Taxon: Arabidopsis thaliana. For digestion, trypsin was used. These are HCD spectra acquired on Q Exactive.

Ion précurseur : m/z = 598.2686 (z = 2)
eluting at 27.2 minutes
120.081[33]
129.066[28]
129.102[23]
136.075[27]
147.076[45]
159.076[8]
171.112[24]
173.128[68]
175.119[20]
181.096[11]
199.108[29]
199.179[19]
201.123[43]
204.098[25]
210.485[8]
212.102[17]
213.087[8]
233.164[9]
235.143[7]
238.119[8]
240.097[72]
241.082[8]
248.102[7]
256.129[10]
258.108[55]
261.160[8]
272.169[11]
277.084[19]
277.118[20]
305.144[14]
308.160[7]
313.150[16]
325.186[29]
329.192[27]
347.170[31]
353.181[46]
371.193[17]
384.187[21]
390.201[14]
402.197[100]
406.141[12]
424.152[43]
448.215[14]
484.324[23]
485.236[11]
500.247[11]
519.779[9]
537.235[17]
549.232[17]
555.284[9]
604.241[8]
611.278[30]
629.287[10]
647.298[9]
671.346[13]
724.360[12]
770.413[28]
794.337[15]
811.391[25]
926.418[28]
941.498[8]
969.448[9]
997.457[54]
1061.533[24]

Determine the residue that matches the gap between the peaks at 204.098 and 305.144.
The gap comes to 101.046. The residue that fits is threonine (T), residue mass 101.048.

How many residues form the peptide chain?
A total of 11 residues.

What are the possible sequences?
EQIFEM[+15.9949]PTGGA (very strong)

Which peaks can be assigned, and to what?
147.076 y2; 204.098 y3; 305.144 y4; 402.197 y5; 549.232 y6; 258.108 b2; 371.193 b3; 647.298 b5; 794.337 b6; 129.066 y2-H2O; 384.187 y5-H2O; 485.236 y6-CH4SO; 240.097 b2-H2O; 241.082 b2-NH3; 353.181 b3-H2O; 500.247 b4-H2O; 629.287 b5-H2O; 238.119 internal PTG-H2O; 256.129 internal PTG; 313.150 internal PTGG; 390.201 internal IFE; 406.141 internal FEM[+15.9949]-H2O; 424.152 internal FEM[+15.9949]; 537.235 internal IFEM[+15.9949]; 120.081 imm F

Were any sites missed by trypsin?
No site was missed.

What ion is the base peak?
The ion observed at m/z 402.197 is y5. It represents the last 5 residues (PTGGA), charge 1+.